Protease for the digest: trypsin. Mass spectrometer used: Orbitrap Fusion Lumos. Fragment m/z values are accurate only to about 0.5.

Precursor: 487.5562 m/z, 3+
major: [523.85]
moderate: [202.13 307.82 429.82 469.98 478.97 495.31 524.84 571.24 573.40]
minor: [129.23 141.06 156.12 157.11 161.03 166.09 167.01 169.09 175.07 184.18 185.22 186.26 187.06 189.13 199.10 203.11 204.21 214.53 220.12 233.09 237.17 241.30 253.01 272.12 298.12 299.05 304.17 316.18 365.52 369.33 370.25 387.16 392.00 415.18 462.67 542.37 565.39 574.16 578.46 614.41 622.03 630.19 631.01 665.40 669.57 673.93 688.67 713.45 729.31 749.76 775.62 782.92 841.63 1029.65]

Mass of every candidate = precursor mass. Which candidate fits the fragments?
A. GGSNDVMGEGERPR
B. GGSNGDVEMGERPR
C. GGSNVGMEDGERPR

GGSNVGMEDGERPR, labeled C.

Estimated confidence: 99%
Ion assignments:
523.85 y9(2+)
307.82 y5(2+)
573.40 y10(2+)
429.82 y7(2+)
202.13 b3
495.31 y8(2+)
673.93 y12(2+)
365.52 y6(2+)
175.07 y1
614.41 y5
272.12 y2
157.11 y1-H2O
316.18 b4
298.12 b4-H2O
184.18 b3-H2O
729.31 y6